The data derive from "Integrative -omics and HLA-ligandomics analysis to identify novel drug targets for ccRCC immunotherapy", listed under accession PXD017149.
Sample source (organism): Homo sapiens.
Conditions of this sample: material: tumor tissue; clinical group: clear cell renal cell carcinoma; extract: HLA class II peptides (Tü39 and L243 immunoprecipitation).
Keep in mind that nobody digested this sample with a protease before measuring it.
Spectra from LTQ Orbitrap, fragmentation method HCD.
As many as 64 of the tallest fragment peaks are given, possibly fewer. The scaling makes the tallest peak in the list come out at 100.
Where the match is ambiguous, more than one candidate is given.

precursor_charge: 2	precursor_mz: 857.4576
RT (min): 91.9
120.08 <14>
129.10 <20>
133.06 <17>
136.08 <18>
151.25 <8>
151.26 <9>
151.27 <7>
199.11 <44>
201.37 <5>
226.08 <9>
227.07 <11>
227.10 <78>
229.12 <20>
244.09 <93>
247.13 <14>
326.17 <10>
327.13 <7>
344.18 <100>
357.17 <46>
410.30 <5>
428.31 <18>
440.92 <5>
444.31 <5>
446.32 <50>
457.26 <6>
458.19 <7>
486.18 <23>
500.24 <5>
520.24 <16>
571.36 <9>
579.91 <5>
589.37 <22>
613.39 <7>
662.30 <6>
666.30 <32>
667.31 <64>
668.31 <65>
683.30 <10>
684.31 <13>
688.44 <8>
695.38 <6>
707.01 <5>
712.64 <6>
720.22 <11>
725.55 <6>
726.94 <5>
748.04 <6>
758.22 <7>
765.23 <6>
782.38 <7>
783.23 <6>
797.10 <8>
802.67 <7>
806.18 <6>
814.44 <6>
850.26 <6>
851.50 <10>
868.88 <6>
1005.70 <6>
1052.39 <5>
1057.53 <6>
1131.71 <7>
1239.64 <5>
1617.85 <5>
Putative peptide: DQLYYVKFLSLPEV
Certainty: near certain
Competing matches: -
Mods: none | Molecular formula: C83H124N16O23 | Error: -1.1 ppm | Backbone bonds with an ion: 9 of 13 | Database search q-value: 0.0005 | Source protein: Probable serine carboxypeptidase CPVL (CPVL, Q9H3G5) | Observed mass: 1712.901 Da | Order taken from the database: D1-Q2, K7-F8, L9-S10, E13-V14
Identified fragments:
| m/z | ion |
|---|---|
| 247.13 | y2 |
| 344.18 | y3 |
| 457.26 | y4 |
| 244.09 | b2 |
| 357.17 | b3 |
| 520.24 | b4 |
| 683.30 | b5 |
| 782.38 | b6 |
| 1057.53 | b8 |
| 229.12 | y2-H2O |
| 326.17 | y3-H2O |
| 226.08 | b2-H2O |
| 227.07 | b2-NH3 |
| 1239.64 | b10-H2O |
| 120.08 | imm. F |
| 136.08 | imm. Y |